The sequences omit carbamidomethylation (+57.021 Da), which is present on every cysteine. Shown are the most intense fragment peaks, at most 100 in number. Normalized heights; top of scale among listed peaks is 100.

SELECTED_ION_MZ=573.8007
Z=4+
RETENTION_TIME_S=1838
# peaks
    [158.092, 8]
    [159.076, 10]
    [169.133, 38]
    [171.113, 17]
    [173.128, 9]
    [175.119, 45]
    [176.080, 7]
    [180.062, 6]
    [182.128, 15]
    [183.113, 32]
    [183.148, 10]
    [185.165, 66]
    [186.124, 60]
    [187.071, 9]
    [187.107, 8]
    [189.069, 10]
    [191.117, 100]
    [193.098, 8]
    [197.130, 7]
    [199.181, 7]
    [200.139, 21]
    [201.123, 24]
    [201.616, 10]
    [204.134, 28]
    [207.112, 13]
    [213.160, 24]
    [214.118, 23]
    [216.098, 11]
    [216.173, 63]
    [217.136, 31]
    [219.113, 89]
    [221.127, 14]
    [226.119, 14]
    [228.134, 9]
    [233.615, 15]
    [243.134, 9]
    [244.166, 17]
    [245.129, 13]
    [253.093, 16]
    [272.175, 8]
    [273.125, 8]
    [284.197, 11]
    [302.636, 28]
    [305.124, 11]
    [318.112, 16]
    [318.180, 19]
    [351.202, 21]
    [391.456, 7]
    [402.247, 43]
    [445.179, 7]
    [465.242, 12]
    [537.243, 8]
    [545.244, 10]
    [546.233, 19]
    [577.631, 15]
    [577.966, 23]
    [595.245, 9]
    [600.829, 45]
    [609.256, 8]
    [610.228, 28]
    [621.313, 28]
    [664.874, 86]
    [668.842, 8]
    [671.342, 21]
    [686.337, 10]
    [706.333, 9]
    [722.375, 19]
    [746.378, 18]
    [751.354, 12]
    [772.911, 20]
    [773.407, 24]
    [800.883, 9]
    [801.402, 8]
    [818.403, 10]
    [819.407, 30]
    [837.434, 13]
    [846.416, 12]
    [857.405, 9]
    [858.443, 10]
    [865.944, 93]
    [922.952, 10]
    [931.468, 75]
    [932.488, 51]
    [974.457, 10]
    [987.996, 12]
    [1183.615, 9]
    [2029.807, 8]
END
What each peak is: 158.092 y1-NH3 | 175.119 y1 | 191.117 a2 | 219.113 b2 | 284.197 internal AVI | 318.112 internal MGE | 318.180 b3 | 402.247 y3 | 577.631 y15^3 | 577.966 y15^3 iso1 | 600.829 y10^2 | 621.313 y16^3 | 664.874 y11^2 | 671.342 y6 | 772.911 y13^2 | 773.407 y13^2 iso1 | 837.434 y14^2 | 865.944 y15^2 | 922.952 y16-NH3^2 | 931.468 y16^2 | 987.996 y17^2 | 1183.615 y10-NH3
Match: FAVIMGETDKPLYRPGDQVR - 99%
PTMs: none | Intensity explained: 42% | From protein: Alpha 2 macroglobulin (A0A068Y9L7) | Species: Echinococcus multilocularis | Precursor neutral mass: 2291.174 Da | Order taken from the database: F1-A2, T8-D9, P11-R14, P15-D17, Q18-V19

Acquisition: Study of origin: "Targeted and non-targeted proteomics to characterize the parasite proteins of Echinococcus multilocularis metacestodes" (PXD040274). Taxonomy: Echinococcus multilocularis. Conditions of this sample: material: metacestode vesicle tissue; method: nanoLC C18, Q Exactive, data-dependent label-free. Protease used: trypsin. Acquired with HCD fragmentation.